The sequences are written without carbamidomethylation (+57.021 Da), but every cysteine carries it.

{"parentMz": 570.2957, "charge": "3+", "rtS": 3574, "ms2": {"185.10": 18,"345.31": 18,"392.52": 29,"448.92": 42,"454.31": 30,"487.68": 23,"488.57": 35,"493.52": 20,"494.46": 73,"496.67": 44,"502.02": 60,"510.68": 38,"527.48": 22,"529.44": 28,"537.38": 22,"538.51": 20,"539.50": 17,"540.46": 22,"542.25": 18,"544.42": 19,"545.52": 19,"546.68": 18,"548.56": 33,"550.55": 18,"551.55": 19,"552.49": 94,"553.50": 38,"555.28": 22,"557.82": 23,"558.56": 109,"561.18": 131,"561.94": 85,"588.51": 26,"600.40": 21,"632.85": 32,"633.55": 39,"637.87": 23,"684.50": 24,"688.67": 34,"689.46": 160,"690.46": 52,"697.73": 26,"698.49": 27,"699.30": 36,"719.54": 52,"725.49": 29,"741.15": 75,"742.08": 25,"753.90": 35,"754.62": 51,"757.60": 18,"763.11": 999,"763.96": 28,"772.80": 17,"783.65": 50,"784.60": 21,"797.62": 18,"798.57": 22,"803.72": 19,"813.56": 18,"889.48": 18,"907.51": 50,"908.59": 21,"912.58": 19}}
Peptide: AISYDKNDITQEAIK, probability 99%
Chemical formula: C74H121N19O27
Monoisotopic mass: 1707.8679 Da
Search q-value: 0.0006
Neutral mass: 1707.865 Da
Order taken from the database: A1-I2, D5-D8, Q11-A13, I14-K15
Fragment matches: 689.46 y(6), 637.87 y(11)++, 719.54 y(12)++, 763.11 y(13)++, 907.51 b(8), 454.31 b(8)++, 561.18 b(10)++, 725.49 b(13)++, 552.49 b(10)-H2O++, 690.46 y(6) iso1, 908.59 b(8) iso1

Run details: The sample originates from Staphylococcus aureus subsp. aureus str. Newman. The enzyme used for digestion was trypsin. The fragmentation method was CID. Fragment m/z values are accurate only to about 0.5.